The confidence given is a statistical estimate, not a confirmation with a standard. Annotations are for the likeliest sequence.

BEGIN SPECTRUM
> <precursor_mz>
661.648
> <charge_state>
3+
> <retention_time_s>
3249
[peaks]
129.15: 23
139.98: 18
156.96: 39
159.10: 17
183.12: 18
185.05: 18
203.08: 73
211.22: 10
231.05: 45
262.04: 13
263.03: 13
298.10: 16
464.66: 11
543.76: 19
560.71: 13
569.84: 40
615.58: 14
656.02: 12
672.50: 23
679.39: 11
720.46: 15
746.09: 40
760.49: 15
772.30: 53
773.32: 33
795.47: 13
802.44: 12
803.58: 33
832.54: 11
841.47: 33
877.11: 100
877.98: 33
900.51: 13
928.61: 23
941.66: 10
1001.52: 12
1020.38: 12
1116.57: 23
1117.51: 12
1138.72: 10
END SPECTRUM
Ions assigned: y1-H2O+ 129.15, a2+ 203.08, b2+ 231.05, y12++ 615.58, parent-H2O+++ 656.02, y13++ 672.50, y14++ 746.09, y8+ 772.30, y8+ isotope 773.32, y15++ 803.58, y16++ 877.11, y9+ 900.51, y17++ 941.66, y10+ 1001.52, y11+ 1116.57, y11+ isotope 1117.51
Best hit: TEFDFNIDTKPSEGPGTK
Est. probability: 99%
PTMs: none
Formula: C87H131N21O32
Monoisotopic mass: 1981.9269 Da
Matched intensity: 55%
Protein: Cyclin-dependent kinase-like 5 (Cdkl5, Q3UTQ8)
Position in protein: 415-432
Order not fixed by the main ion series: P11-K18

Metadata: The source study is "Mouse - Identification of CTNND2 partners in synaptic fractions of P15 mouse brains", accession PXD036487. Species sampled: Mus musculus. Sample details: strain: Swiss; material: brain synaptic membrane fraction; time: postnatal day 15. Protein cleavage by trypsin. The mass spectrometer used was Orbitrap Fusion, with HCD as the fragmentation method. Expect fragment mass errors of up to 0.5 m/z.